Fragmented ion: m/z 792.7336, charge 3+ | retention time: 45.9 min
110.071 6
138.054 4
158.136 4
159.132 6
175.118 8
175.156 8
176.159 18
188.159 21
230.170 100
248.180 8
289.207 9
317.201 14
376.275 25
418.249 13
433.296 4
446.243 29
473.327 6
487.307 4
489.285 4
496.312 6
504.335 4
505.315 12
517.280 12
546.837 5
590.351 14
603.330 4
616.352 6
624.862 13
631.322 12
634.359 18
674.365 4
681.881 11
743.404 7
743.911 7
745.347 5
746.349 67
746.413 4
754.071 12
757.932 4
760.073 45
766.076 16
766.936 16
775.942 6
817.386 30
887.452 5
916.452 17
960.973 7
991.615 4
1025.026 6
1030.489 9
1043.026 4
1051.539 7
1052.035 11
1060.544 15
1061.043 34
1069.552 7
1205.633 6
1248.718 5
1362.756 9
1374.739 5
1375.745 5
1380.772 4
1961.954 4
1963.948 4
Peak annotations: 376.275 y1 | 505.315 y2 | 634.359 y3 | 991.615 y4 | 496.312 y4^2+ | 546.837 y5^2+ | 590.351 y6^2+ | 317.201 b1 | 446.243 b2 | 517.280 b3 | 631.322 b4 | 746.349 b5 | 817.386 b6 | 916.452 b7 | 1030.489 b8 | 487.307 y2-H2O | 616.352 y3-H2O | 1248.718 y7-H3PO4 | 624.862 y7-H3PO4^2+ | 1362.756 y8-H3PO4 | 681.881 y8-H3PO4^2+ | 766.936 y10-H3PO4^2+ | 887.452 b13-H3PO4^2+ | 289.207 a1 | 418.249 a2 | 489.285 a3 | 603.330 a4 | 760.073 prec-H3PO4^3+ | 230.170 cleaved tag
Call: [TMT6plex]-SEANDAVNS[Phospho]STK[TMT6plex]EEK[TMT6plex], moderate; [TMT6plex]-SEANDAVNSS[Phospho]TK[TMT6plex]EEK[TMT6plex], very weak
Same sequence; the site is what is uncertain.
Protein's organism: Homo sapiens
Measured neutral mass: 2375.179 Da

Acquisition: The sample under study is from Homo sapiens. Experimental condition: material: biliary tract cancer cells; strain: KKU-055; time: 30 min; extract: Fe(III)-IMAC phosphopeptide enrichment. Proteolysis: trypsin. Instrument for these spectra: Q Exactive.